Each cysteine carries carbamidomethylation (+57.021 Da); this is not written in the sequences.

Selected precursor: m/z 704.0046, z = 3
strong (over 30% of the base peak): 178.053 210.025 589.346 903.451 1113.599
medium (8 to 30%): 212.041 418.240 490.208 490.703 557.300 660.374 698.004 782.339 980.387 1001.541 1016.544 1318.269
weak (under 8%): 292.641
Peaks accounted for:
y4	418.240
y6 +EI	660.374
y9 +GAD	903.451
y10 +L	1016.544
y11 +P	1113.599
y11(2+)	557.300
b9-17	980.387
b9-18(2+)	490.208
b9-17(2+)	490.703
p-18(3+)	698.004
Leading candidate: QGKEECHGAPLGADEIAATR
P(correct): 90%
Elemental formula: C86H140N28O32S
Mass error: +0.5 ppm
Matched intensity: 47%
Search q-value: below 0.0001
Organism: Pseudomonas aeruginosa
Neutral mass: 2108.992 Da

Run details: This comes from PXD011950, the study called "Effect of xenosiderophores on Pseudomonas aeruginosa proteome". Organism of origin: Pseudomonas aeruginosa PAO1. The sample: strain: PAO1; material: cell lysate; medium: iron-starvation medium. The proteins were cleaved with trypsin. The instrument used was Q Exactive.